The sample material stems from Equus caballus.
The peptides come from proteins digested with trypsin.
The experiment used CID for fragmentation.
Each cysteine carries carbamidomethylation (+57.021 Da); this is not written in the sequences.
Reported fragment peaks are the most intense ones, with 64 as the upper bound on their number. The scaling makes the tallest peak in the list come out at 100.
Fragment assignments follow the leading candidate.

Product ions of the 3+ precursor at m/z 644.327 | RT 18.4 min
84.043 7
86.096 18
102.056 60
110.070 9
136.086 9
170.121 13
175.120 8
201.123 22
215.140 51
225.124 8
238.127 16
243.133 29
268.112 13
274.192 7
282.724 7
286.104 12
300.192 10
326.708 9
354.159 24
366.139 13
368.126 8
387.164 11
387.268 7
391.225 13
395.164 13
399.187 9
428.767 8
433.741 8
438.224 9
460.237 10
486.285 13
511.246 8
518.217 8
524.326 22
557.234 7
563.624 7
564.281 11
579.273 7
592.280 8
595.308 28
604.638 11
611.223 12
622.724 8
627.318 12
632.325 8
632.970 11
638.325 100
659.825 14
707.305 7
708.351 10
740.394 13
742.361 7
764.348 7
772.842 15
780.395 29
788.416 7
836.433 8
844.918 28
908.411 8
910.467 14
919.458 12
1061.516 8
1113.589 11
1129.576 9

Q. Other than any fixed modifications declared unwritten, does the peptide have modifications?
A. Negative.

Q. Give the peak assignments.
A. immonium E-H2O = 84.043 | immonium L/I = 86.096 | a1 = 102.056 | immonium H = 110.070 | y1 = 175.120 | a2 = 215.140 | b2-H2O = 225.124 | b2 = 243.133 | y2 = 274.192 | y3 = 387.268 | y6++ = 391.225 | internal EQH = 395.164 | b9++ = 511.246 | y4 = 524.326 | y10++ = 595.308 | prec-H2O+++ = 638.325 | y11++ = 659.825 | b6 = 742.361 | b13-NH3++ = 764.348 | b13++ = 772.842 | y13++ = 780.395 | y14++ = 844.918 | y7 = 910.467

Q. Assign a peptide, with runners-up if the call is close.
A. ELEQLEHAAEEQHLVR
Chance of being right: 0.99
Not ruled out: none

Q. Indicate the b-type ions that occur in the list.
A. b2, b6, b9 and b13.